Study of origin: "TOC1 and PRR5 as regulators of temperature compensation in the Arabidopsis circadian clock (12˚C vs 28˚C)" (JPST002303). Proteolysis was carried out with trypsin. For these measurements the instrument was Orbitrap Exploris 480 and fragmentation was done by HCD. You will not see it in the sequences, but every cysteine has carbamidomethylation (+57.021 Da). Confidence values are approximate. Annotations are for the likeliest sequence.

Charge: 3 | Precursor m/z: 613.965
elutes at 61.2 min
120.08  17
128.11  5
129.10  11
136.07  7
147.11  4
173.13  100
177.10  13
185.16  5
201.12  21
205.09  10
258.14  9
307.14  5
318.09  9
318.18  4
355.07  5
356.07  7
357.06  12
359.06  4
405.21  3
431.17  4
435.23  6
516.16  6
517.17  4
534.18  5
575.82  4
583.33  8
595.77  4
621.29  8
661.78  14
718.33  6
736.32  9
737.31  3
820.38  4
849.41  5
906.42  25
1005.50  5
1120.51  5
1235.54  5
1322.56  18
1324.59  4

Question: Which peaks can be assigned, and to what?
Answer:
147.11 y1
307.14 y2
435.23 y3
621.29 y5
736.32 y6
906.42 y8
1005.50 y9
1120.51 y10
1235.54 y11
1322.56 y12
661.78 y12++
718.33 y13++
820.38 y15++
201.12 b2
258.14 b3
405.21 b4
129.10 y1-H2O
173.13 a2
177.10 internal-GF-CO
205.09 internal-GF
318.09 internal-SDD
318.18 internal-IGF
431.17 internal-ISDD
120.08 imm(F)

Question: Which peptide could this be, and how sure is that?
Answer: {"SIGFISDDVGLDADKCK": "99%"}

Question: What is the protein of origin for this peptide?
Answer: S-adenosylmethionine synthase 2 (SAM2, P17562), residues 75 to 91; number of other genes with the same peptide: 1.